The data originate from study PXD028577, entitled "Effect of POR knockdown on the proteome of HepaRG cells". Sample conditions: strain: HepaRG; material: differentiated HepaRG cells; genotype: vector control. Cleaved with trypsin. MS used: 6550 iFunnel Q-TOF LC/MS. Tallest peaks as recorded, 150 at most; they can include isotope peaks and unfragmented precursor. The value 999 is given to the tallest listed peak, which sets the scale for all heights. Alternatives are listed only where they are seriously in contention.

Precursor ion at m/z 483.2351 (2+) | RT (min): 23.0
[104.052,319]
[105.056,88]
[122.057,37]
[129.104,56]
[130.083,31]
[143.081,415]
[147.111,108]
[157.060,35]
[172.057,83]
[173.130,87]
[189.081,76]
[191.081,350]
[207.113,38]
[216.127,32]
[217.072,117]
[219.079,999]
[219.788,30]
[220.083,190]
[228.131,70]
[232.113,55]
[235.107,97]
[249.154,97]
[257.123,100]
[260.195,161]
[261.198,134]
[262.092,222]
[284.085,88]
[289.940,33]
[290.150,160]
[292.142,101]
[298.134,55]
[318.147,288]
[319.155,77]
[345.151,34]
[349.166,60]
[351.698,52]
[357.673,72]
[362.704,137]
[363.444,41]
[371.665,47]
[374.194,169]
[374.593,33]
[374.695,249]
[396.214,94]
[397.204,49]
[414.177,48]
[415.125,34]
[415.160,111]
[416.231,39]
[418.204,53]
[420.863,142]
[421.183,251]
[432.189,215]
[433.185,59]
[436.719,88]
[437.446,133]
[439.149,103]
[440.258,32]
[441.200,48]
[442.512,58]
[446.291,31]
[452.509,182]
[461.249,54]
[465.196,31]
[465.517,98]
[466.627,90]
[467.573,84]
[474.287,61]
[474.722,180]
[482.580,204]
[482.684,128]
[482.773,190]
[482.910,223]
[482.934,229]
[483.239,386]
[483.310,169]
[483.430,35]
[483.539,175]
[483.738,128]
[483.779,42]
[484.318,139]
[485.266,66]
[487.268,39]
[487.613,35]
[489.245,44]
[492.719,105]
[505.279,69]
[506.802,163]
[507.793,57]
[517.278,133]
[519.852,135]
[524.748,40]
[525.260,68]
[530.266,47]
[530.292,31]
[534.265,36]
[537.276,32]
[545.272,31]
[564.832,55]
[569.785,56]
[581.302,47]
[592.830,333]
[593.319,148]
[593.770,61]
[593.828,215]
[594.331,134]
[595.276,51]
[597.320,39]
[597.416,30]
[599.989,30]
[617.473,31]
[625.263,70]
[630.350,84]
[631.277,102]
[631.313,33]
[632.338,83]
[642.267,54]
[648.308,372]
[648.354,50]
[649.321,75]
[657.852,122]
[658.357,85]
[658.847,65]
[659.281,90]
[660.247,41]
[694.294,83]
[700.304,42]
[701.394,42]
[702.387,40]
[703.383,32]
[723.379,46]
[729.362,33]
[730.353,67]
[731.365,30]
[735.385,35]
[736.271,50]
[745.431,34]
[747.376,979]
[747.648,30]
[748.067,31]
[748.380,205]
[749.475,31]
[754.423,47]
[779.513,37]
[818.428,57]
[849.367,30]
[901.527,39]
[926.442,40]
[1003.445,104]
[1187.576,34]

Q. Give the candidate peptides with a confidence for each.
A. SMVNLMDR
Estimated probability: 90%
Competing matches: -

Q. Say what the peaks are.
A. 104.052 imm M, 191.081 a2, 219.079 b2, 220.083 b2 iso1, 290.150 y2, 318.147 b3, 374.194 y6++, 414.177 b4-H2O, 415.160 b4-NH3, 421.183 y3, 432.189 b4, 474.722 precursor-NH3++, 517.278 a5, 534.265 y4, 545.272 b5, 631.277 y5-NH3, 648.308 y5, 659.281 b6-NH3, 729.362 y6-H2O, 730.353 y6-NH3, 747.376 y6, 748.380 y6 iso1

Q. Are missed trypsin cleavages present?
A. It has none.

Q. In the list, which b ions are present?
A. b2, b3, b4 and b5.

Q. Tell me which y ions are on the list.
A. y2, y3, y4, y5 and y6.

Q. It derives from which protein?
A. Calpain-1 catalytic subunit (CAPN1, P07384), residues 592 to 599.